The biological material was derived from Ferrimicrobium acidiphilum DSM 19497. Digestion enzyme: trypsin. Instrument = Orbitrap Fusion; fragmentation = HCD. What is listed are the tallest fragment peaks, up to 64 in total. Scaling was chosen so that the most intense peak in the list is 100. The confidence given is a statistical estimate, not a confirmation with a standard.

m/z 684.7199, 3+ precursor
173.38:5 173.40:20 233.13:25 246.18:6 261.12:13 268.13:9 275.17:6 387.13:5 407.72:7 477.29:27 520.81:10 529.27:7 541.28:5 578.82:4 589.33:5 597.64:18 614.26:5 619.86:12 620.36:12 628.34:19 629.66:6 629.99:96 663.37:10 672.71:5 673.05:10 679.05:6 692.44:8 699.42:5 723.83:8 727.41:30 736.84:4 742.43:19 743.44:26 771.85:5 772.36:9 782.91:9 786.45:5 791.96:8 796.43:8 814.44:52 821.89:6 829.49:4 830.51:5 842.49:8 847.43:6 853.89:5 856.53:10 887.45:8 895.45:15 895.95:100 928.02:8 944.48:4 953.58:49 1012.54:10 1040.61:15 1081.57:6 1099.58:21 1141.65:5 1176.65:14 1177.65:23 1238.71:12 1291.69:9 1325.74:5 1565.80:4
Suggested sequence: RSGVEVVSPTSPLGQALVGAK
Estimated probability: 0.99
Modified residues: none | Elemental formula: C89H154N26O29 | Matched intensity: 43% | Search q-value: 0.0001 | Organism: Ferrimicrobium acidiphilum | Order not shown by the fragments: R1-E5, G14-V18, G19-K21
Annotated peaks:
173.38 5 ?
173.40 20 ?
233.13 25 ?
246.18 6 ?
261.12 13 ?
268.13 9 ?
275.17 6 y3
387.13 5 ?
407.72 7 b8 2+
477.29 27 y10 2+
520.81 10 y11 2+
529.27 7 b5
541.28 5 b11-H2O 2+
578.82 4 ?
589.33 5 ?
597.64 18 ?
614.26 5 ?
619.86 12 y13 2+
620.36 12 y13 2+ 13C
628.34 19 b6
629.66 6 ?
629.99 96 ?
663.37 10 y14 2+
672.71 5 ?
673.05 10 ?
679.05 6 prec-NH3 3+
692.44 8 ?
699.42 5 ?
723.83 8 ?
727.41 30 b7
736.84 4 ?
742.43 19 ?
743.44 26 y8
771.85 5 ?
772.36 9 ?
782.91 9 ?
786.45 5 a8
791.96 8 ?
796.43 8 b8-H2O
814.44 52 b8
821.89 6 ?
829.49 4 ?
830.51 5 ?
842.49 8 ?
847.43 6 ?
853.89 5 ?
856.53 10 y9
887.45 8 ?
895.45 15 ?
895.95 100 ?
928.02 8 ?
944.48 4 ?
953.58 49 y10
1012.54 10 b10
1040.61 15 y11
1081.57 6 b11-H2O
1099.58 21 b11
1141.65 5 y12
1176.65 14 ?
1177.65 23 ?
1238.71 12 y13
1291.69 9 b13-H2O
1325.74 5 y14
1565.80 4 ?